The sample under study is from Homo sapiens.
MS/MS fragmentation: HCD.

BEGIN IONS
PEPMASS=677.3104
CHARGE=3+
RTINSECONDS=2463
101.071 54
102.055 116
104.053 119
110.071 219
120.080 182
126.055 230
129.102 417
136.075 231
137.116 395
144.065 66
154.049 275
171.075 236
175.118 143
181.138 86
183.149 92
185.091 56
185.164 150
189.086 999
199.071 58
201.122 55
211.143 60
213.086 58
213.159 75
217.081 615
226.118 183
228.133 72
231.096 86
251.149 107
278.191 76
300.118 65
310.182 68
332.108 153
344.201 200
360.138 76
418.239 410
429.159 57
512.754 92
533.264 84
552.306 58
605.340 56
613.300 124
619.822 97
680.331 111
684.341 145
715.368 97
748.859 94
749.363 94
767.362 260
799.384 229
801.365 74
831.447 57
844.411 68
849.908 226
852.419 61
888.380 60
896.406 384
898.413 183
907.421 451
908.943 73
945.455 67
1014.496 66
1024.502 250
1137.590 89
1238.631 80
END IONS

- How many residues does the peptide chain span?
  Residue count: 18.

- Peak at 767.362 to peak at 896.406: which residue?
  It works out to 129.044, which fits glutamate (E) (residue mass 129.043).

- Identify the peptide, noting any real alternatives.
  {"SEDTTEETLKESFDGSVR": "almost certain"}

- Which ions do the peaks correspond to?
  y1 175.118, y4 418.239, y5 533.264, y6 680.331, y7 767.362, y8 896.406, y9 1024.502, y9^2+ 512.754, y10 1137.590, y11 1238.631, y11^2+ 619.822, y12^2+ 684.341, y13^2+ 748.859, y14^2+ 799.384, y15^2+ 849.908, y16^2+ 907.421, b2 217.081, b3 332.108, y16-18^2+ 898.413, b2-18 199.071, a2 189.086, internal TE-18 213.086, internal TE 231.096, internal TEE 360.138, imm. E 102.055, imm. F 120.080, y13^2+ 13C 749.363

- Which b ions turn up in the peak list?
  b2 and b3.

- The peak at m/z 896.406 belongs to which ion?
  The ion y8 gives the peak at m/z 896.406; it corresponds to the last 8 residues (ESFDGSVR), charge 1+.